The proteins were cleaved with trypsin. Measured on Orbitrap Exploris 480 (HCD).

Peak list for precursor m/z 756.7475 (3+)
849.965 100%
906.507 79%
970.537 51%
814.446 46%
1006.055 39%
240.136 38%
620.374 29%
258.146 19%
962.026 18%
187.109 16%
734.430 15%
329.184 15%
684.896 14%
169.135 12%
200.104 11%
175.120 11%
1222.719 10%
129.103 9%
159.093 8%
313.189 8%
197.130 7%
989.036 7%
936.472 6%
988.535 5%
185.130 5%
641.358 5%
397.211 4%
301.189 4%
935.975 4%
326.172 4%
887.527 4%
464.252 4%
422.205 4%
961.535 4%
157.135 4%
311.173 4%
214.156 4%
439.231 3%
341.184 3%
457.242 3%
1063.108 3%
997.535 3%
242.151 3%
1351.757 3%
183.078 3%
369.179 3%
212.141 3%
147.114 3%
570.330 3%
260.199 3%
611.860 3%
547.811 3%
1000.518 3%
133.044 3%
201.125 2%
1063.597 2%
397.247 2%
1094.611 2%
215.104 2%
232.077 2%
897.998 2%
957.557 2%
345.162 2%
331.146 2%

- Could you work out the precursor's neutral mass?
  Multiplying (m/z − 1.00728) by 3 gives a neutral mass of 2267.221 Da.

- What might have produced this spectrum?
  GSLAQLAC(cam)VEPVRLQAWLTR (0.99)

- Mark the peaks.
  immonium C(cam) = 133.044, LA-CO internal = 157.135, immonium W = 159.093, PV-CO internal = 169.135, y1+ = 175.120, LA internal = 185.130, PV internal = 197.130, AQ internal = 200.104, SL internal = 201.125, QL-CO internal = 214.156, AC(cam) internal = 232.077, b3-H2O+ = 240.136, QL internal = 242.151, b3+ = 258.146, a4+ = 301.189, b4-H2O+ = 311.173, LAQ internal = 313.189, VEP internal = 326.172, b4+ = 329.184, AC(cam)V internal = 331.146, LAC(cam) internal = 345.162, b5-H2O+ = 439.231, b5+ = 457.242, b6+ = 570.330, y10-NH3++ = 611.860, y10++ = 620.374, y11++ = 684.896, y12++ = 734.430, y13++ = 814.446, y14++ = 849.965, y15-NH3++ = 897.998, y15++ = 906.507, y16-H2O++ = 961.535, y16-NH3++ = 962.026, y16++ = 970.537, b18-NH3++ = 988.535, b18-NH3++ isotope = 989.036, y17-NH3++ = 997.535, y17++ = 1006.055, y10-NH3+ = 1222.719, y11-NH3+ = 1351.757

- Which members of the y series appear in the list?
  y1, y10, y11, y12, y13, y14, y15, y16 and y17.

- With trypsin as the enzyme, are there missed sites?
  Yes, 1; the enzyme did not cut after R13.